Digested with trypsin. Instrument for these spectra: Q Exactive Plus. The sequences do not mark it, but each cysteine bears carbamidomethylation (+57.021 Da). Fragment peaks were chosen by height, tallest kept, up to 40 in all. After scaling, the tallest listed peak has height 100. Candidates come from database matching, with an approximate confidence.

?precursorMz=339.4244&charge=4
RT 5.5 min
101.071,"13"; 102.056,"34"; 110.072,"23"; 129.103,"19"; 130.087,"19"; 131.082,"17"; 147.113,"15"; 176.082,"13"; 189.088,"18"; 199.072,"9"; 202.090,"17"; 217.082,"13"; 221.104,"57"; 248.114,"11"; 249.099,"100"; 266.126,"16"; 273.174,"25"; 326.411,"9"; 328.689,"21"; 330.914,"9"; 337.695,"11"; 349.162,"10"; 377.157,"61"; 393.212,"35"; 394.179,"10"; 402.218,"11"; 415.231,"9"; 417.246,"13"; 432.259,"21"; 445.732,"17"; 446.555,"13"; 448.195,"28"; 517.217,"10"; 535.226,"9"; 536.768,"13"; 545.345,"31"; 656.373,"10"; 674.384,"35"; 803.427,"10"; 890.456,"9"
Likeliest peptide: QHQASEEIREK
Assignment confidence: confident, 99%
Alternatives: none
Mods: none
Chemical formula: C55H91N19O21
Theoretical neutral mass: 1353.6637 Da
Share of listed intensity explained: 80%
Cleavages seen: 8 of 10
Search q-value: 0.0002
Measured neutral mass: 1353.668 Da
Order taken from the database: Q1-H2, R9-E10
Fragment ions: a1 (101.07) | imm(E) (102.06) | imm(H) (110.07) | y1-H2O (129.10) | y1-NH3 (130.09) | y1 (147.11) | int(SE-CO) (189.09) | int(SE-H2O) (199.07) | int(SE) (217.08) | b2-H2O (248.11) | b2-NH3 (249.10) | b2 (266.13) | y4 2+ (273.17) | y5-H2O 2+ (328.69) | y5 2+ (337.70) | b3-NH3 (377.16) | y6-H2O 2+ (393.21) | b3 (394.18) | y6 2+ (402.22) | y3-NH3 (415.23) | y3 (432.26) | y7 2+ (445.73) | b4-NH3 (448.20) | b5-NH3 (535.23) | y9-NH3 2+ (536.77) | y4 (545.35) | y5-H2O (656.37) | y5 (674.38) | y6 (803.43) | y7 (890.46)